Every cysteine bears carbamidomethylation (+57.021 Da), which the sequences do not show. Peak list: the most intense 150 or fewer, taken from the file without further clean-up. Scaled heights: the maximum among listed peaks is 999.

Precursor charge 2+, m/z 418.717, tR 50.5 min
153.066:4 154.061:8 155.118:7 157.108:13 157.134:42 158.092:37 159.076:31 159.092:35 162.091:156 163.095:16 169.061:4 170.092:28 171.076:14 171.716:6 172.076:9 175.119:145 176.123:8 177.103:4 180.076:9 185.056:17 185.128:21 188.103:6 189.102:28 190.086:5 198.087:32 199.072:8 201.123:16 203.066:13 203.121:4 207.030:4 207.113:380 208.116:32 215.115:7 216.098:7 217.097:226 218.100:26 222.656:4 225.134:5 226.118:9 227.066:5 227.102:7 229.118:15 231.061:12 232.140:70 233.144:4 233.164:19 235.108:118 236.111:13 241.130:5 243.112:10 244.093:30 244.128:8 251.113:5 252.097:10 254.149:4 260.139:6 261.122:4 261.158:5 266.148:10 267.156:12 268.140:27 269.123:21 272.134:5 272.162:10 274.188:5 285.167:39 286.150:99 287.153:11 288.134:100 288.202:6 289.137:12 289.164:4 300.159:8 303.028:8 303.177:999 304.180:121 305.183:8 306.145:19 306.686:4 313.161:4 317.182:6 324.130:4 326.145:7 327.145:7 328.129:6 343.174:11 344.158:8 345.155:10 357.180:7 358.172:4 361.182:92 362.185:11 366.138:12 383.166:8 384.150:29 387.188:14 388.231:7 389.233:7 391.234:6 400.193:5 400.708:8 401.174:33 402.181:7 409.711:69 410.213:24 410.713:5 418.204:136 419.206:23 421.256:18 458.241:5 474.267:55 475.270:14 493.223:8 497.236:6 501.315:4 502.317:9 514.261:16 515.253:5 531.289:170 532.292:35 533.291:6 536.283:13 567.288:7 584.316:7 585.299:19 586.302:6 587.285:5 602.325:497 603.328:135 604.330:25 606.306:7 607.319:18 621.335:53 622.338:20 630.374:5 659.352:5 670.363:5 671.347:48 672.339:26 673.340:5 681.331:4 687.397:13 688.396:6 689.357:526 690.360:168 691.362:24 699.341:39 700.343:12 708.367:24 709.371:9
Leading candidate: FSALDQR
P(correct): 98%
Modified residues: none
Chemical formula: C36H57N11O12
Calculated mass: 835.4188 Da
Cleavages seen: 5 of 6
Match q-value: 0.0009
Species: Ruegeria pomeroyi
Observed mass: 835.419 Da
Order taken from the database: L4-D5
Assigned peaks: y1-H2O at 157.108; internal-AL-CO at 157.134; y1-NH3 at 158.092; internal-SA at 159.076; y1 at 175.119; y1 isotope at 176.123; internal-AL at 185.128; internal-LD-CO at 201.123; a2 at 207.113; a2 isotope at 208.116; b2-H2O at 217.097; b2-H2O isotope at 218.100; internal-LD at 229.118; b2 at 235.108; b2 isotope at 236.111; internal-DQ at 244.093; internal-SAL-H2O at 254.149; y4++ at 266.148; internal-SAL at 272.162; y2-H2O at 285.167; y2-NH3 at 286.150; y2-NH3 isotope at 287.153; b3-H2O at 288.134; b3-H2O isotope at 289.137; y2 at 303.177; y2 isotope at 304.180; y2 2nd isotope at 305.183; b3 at 306.145; internal-LDQ at 357.180; internal-SALD at 387.188; y3-H2O at 400.193; y3-NH3 at 401.174; y3-NH3 isotope at 402.181; p-H2O++ at 409.711; p-H2O++ isotope at 410.213; p-H2O++ 2nd isotope at 410.713; y4-NH3 at 514.261; y4 at 531.289; y4 isotope at 532.292; y4 2nd isotope at 533.291; y5-H2O at 584.316; y5-NH3 at 585.299; y5-NH3 isotope at 586.302; y5 at 602.325; y5 isotope at 603.328; y5 2nd isotope at 604.330; y6-H2O at 671.347; y6 at 689.357; y6 isotope at 690.360; y6 2nd isotope at 691.362
Probably mixed in: QSFIEGR, charge 2, m/z 418.72; its peaks: b2 at 216.098; y2 at 232.140; y3 at 361.182; y4 at 474.267; y5 at 621.335; y6 at 708.367

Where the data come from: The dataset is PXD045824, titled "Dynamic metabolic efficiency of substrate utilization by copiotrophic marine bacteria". Organisms in this study: Alteromonas macleodii and Ruegeria pomeroyi DSS-3. Digestion: trypsin. Which instrument? Orbitrap Fusion.